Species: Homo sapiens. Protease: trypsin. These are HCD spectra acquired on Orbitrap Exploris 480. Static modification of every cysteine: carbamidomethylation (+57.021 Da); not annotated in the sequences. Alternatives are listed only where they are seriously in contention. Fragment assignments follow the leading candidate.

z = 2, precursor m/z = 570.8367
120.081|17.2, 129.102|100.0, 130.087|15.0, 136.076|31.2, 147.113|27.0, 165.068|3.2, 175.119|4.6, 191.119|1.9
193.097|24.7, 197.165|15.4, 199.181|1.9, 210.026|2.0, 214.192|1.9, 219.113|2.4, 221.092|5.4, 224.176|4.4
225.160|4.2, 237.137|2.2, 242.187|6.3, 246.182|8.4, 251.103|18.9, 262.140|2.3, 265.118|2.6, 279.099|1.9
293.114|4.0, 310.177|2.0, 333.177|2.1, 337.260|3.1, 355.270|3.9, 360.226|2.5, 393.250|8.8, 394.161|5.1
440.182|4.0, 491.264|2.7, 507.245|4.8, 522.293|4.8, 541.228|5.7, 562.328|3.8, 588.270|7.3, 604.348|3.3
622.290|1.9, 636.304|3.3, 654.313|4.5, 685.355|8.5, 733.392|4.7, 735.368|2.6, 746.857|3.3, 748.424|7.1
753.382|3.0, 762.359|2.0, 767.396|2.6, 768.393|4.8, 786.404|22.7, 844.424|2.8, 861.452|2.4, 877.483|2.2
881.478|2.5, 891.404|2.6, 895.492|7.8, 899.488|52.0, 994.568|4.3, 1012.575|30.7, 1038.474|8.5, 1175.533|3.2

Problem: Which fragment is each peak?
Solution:
- y1+, 147.113
- y2+, 246.182
- y3+, 393.250
- y4+, 522.293
- y5+, 685.355
- y6+, 786.404
- y7+, 899.488
- y8+, 1012.575
- b2+, 242.187
- b3+, 355.270
- b6+, 748.424
- b7+, 895.492
- b8+, 994.568
- y1-H2O+, 129.102
- y1-NH3+, 130.087
- y6-H2O+, 768.393
- y7-H2O+, 881.478
- b2-H2O+, 224.176
- b2-NH3+, 225.160
- b3-H2O+, 337.260
- b7-H2O+, 877.483
- a2+, 214.192
- precursor-NH3++, 562.328
- internal-TY, 265.118
- internal-YE, 293.114
- internal-TYE, 394.161
- internal-YEF, 440.182
- internal-LTYE, 507.245
- internal-TYEF, 541.228
- Imm-F, 120.081
- Imm-Y, 136.076

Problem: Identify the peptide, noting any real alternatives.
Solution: KLLTYEFVK
Confidence: 0.99
Probable second peptide in the scan: GYAFVHFETQEAADK, charge 3, m/z 571.60; its peaks: b2+ 221.092, y2+ 262.140, y3+ 333.177, y7+ 762.359, y8+ 891.404, y9+ 1038.474, y10+ 1175.533